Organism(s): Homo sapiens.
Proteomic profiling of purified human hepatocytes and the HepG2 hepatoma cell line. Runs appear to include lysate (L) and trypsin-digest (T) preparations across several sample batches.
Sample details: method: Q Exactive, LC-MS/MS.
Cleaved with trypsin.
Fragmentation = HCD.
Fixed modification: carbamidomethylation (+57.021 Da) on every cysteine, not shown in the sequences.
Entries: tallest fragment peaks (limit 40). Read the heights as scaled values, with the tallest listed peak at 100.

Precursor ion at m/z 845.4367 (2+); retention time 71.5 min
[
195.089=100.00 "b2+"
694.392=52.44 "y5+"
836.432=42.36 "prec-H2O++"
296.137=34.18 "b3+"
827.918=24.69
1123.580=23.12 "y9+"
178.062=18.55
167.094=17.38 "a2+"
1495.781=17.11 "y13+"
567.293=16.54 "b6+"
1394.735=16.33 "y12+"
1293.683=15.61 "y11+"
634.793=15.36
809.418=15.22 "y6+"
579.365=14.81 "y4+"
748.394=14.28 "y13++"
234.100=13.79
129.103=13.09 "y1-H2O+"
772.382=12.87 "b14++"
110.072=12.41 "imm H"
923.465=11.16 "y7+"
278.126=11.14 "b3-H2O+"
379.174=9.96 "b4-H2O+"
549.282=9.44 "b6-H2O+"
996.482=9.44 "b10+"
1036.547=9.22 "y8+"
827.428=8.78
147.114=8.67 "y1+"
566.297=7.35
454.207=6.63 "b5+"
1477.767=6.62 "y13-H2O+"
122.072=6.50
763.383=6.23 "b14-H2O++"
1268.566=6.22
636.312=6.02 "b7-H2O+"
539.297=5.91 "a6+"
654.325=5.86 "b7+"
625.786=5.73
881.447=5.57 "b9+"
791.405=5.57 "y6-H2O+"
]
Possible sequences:
1. GHTTGLSLNN(+0.98)DRLYK [firm]
Modified residues: deamidation on N10; Mass error: +6.3 ppm; Share of listed intensity explained: 83%; Bond coverage: 11 of 14; Protein match: Microsomal triglyceride transfer protein large subunit (MTTP, P55157); Location: 21-35; Order not shown by the fragments: G1-H2, R12-Y14